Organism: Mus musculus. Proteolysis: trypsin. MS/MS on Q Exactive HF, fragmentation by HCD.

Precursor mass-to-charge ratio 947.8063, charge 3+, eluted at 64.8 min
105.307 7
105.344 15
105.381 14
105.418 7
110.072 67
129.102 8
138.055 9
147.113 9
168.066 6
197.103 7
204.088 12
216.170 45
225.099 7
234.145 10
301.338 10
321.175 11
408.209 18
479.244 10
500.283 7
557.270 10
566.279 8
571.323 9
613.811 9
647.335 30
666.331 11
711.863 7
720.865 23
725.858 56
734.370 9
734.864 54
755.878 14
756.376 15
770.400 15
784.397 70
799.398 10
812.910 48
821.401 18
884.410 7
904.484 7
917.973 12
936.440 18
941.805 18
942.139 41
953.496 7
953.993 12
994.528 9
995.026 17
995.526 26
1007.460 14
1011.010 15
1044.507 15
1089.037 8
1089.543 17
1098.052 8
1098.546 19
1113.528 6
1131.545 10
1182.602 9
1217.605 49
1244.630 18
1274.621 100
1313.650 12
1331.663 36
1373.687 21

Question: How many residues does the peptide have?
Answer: 29 amino acid residues.

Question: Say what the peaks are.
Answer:
mz,ion
147.113,y1
234.145,y2
321.175,y3
408.209,y4
479.244,y5
647.335,y7
734.370,y8
821.401,y9
1007.460,y11
1217.605,y13
1274.621,y14
1373.687,y15
755.878,y16^2
799.398,y17^2
500.283,b4
571.323,b5
1044.507,b10
1131.545,b11
566.279,b11^2
1244.630,b12
1331.663,b13
666.331,b13^2
734.864,b14^2
784.397,b15^2
812.910,b16^2
917.973,b18^2
953.496,b19^2
1011.010,b20^2
1098.052,b22^2
129.102,y1-H2O
1113.528,b11-H2O
557.270,b11-H2O^2
613.811,b12-H2O^2
1313.650,b13-H2O
725.858,b14-H2O^2
1089.037,b22-H2O^2
941.805,parent-H2O^3
942.139,parent-NH3^3
197.103,SH-CO internal
225.099,SH internal
110.072,immonium H
756.376,y16^2 isotope
953.993,b19^2 isotope
1089.543,b22-H2O^2 isotope
1098.546,b22^2 isotope

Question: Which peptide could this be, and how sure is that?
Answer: RLTEAPSCSVSISHVGPIADSSPAASSSK [confident]

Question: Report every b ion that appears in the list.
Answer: b4, b5, b10, b11, b12, b13, b14, b15, b16, b18, b19, b20 and b22.

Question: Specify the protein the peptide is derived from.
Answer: PHD finger protein 24 (Phf24, Q80TL4), residues 327 to 355.

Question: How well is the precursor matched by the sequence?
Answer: Expected m/z 947.8064; deviation -0.1 ppm.